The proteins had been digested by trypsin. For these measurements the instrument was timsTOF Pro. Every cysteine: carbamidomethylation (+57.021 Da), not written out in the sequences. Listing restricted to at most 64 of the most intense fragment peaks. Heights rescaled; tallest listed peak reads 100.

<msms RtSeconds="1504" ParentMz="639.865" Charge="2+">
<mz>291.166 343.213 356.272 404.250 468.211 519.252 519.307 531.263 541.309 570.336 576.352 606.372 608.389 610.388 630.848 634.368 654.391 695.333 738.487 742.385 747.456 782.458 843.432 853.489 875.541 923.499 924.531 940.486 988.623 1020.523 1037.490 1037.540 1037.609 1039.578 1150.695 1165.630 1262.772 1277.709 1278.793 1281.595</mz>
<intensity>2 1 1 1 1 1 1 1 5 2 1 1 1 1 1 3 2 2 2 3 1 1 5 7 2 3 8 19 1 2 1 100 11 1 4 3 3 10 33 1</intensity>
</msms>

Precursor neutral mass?
Neutral mass = 2 × (m/z − 1.00728) = 1277.715 Da.

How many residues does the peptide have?
Number of residues: 12.

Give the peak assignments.
343.213 y3 +PAR, 570.336 y5 +NL, 742.385 y7 +GD, 843.432 y8 +T, 940.486 y9 +P, 1037.540 y10 +P, 1165.630 y11 +K, 1020.523 y10-NH3, 576.352 b6-H2O, 468.211 PPTGD internal

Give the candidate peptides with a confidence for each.
LKPPTGDNLPAR (99%)